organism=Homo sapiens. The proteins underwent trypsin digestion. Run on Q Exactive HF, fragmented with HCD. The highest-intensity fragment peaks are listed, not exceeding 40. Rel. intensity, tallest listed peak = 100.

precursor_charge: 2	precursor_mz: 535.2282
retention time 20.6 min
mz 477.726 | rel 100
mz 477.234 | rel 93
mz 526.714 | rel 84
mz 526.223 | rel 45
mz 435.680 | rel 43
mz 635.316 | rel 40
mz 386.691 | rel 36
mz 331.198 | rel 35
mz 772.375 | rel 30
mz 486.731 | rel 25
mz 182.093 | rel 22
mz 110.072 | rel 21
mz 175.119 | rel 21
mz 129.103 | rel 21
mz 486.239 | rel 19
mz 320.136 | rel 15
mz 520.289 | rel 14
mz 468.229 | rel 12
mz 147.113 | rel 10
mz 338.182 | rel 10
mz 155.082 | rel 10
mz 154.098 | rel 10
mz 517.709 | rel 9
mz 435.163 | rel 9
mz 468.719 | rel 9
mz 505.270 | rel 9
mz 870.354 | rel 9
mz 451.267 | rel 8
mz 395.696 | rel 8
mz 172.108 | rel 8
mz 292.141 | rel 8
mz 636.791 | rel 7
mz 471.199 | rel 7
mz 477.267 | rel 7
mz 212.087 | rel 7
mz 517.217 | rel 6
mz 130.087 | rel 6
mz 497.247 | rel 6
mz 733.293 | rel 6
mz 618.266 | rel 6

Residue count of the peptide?
Number of residues: 8.

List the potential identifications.
  QAHDS(+79.97)LYR	confident

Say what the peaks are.
526.71,precursor-NH3²⁺
526.22,precursor-H2O²⁺
435.68,y6²⁺
635.32,y5-H3PO4
386.69,y6-H3PO4²⁺
772.38,y6-H3PO4
182.09,b2-H2O
110.07,immonium H
175.12,y1
486.24,precursor-H3PO4²⁺
320.14,b3-NH3
520.29,y4-H3PO4
338.18,y2
435.16,b4-NH3
870.35,y6
451.27,y3
172.11,a2
471.20,y7²⁺
733.29,y5
618.27,y4

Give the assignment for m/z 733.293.
The peak at m/z 733.293 comes from y5, that is, the last 5 residues (DSLYR), charge 1+.

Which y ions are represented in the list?
y1, y2, y3, y4, y5, y6 and y7.

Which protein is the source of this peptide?
Protein tweety homolog 3 (TTYH3, Q9C0H2), residues 433 to 440.